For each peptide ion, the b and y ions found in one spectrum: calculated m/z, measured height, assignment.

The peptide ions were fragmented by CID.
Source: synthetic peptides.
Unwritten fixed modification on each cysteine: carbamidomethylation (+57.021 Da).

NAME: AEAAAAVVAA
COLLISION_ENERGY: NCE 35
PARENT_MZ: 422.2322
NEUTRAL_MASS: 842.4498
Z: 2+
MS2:
772.420 | 1 y9
754.409 | 15 b9
683.372 | 30 b8
643.377 | 4 y8
584.304 | 36 b7
572.340 | 1 y7
501.303 | 4 y6
485.235 | 100 b6
430.266 | 13 y5
359.229 | 54 y4
272.124 | 2 b3
260.160 | 16 y3
201.087 | 10 b2
161.092 | 13 y2
END

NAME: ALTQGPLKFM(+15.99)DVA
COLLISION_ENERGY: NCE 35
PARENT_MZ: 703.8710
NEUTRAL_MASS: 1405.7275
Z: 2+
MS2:
1222.614 | 1 y11
1218.619 | 6 b11
1121.566 | 2 y10
1103.592 | 15 b10
993.507 | 17 y9
956.556 | 9 b9
936.486 | 15 y8
839.433 | 1 y7
809.488 | 20 b8
726.349 | 10 y6
681.393 | 20 b7
668.352 | 4 y12 2+
659.347 | 100 b12 2+
611.810 | 16 y11 2+
609.813 | 91 b11 2+
598.254 | 12 y5
568.309 | 2 b6
561.287 | 6 y10 2+
552.299 | 12 b10 2+
497.257 | 3 y9 2+
478.782 | 2 b9 2+
471.256 | 6 b5
451.186 | 2 y4
420.220 | 1 y7 2+
414.235 | 3 b4
405.248 | 1 b8 2+
304.150 | 2 y3
286.176 | 3 b3
END

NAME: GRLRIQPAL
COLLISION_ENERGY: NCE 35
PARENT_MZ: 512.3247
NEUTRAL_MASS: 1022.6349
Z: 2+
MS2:
966.621 | 1 y8
892.548 | 2 b8
821.510 | 2 b7
810.520 | 63 y7
724.458 | 12 b6
697.436 | 20 y6
596.399 | 12 b5
541.334 | 1 y5
483.814 | 19 y8 2+
483.315 | 21 b4
446.777 | 82 b8 2+
428.250 | 7 y4
411.259 | 18 b7 2+
405.763 | 1 y7 2+
362.732 | 91 b6 2+
327.214 | 3 b3
300.192 | 100 y3
298.703 | 15 b5 2+
242.161 | 20 b4 2+
214.130 | 15 b2
203.139 | 12 y2
END

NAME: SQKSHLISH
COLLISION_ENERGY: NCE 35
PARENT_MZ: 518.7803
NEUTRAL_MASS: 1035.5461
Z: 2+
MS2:
949.521 | 1 y8
881.484 | 100 b8
821.463 | 5 y7
794.452 | 6 b7
693.368 | 7 y6
681.368 | 18 b6
606.336 | 4 y5
568.284 | 11 b5
475.264 | 16 y8 2+
469.277 | 18 y4
441.246 | 22 b8 2+
431.225 | 10 b4
411.235 | 5 y7 2+
397.730 | 10 b7 2+
356.193 | 20 y3
347.188 | 2 y6 2+
344.193 | 6 b3
341.188 | 6 b6 2+
303.672 | 2 y5 2+
243.109 | 11 y2
235.142 | 4 y4 2+
216.116 | 3 b4 2+
216.098 | 3 b2
156.077 | 49 y1
END

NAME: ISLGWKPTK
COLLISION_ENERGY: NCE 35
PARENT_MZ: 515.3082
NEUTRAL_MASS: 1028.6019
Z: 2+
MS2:
916.525 | 14 y8
883.504 | 10 b8
829.493 | 33 y7
782.456 | 2 b7
716.409 | 62 y6
685.403 | 5 b6
659.388 | 19 y5
557.308 | 9 b5
473.308 | 16 y4
458.766 | 93 y8 2+
442.255 | 2 b8 2+
415.250 | 100 y7 2+
391.732 | 1 b7 2+
371.229 | 3 b4
358.708 | 7 y6 2+
345.213 | 23 y3
343.205 | 2 b6 2+
330.197 | 2 y5 2+
314.207 | 1 b3
248.160 | 2 y2
201.123 | 12 b2
147.113 | 1 y1
END

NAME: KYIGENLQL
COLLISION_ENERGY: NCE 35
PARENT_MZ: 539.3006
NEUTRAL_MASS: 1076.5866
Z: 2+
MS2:
949.499 | 1 y8
946.499 | 42 b8
818.441 | 68 b7
786.436 | 14 y7
705.357 | 23 b6
673.352 | 29 y6
616.330 | 2 y5
591.314 | 59 b5
487.287 | 28 y4
473.753 | 100 b8 2+
462.271 | 6 b4
409.724 | 37 b7 2+
405.250 | 45 b3
373.245 | 5 y3
353.182 | 2 b6 2+
296.160 | 1 b5 2+
292.166 | 11 b2
260.160 | 20 y2
END

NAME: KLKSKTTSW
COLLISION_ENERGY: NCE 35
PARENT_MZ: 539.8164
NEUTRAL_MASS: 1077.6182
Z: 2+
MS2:
950.531 | 80 y8
874.536 | 12 b8
837.446 | 100 y7
787.504 | 28 b7
709.352 | 42 y6
686.456 | 10 b6
622.320 | 11 y5
585.408 | 24 b5
494.225 | 9 y4
475.769 | 26 y8 2+
457.313 | 3 b4
437.771 | 52 b8 2+
419.227 | 13 y7 2+
393.177 | 2 y3
370.281 | 18 b3
293.208 | 2 b5 2+
292.129 | 35 y2
242.186 | 26 b2
205.097 | 21 y1
END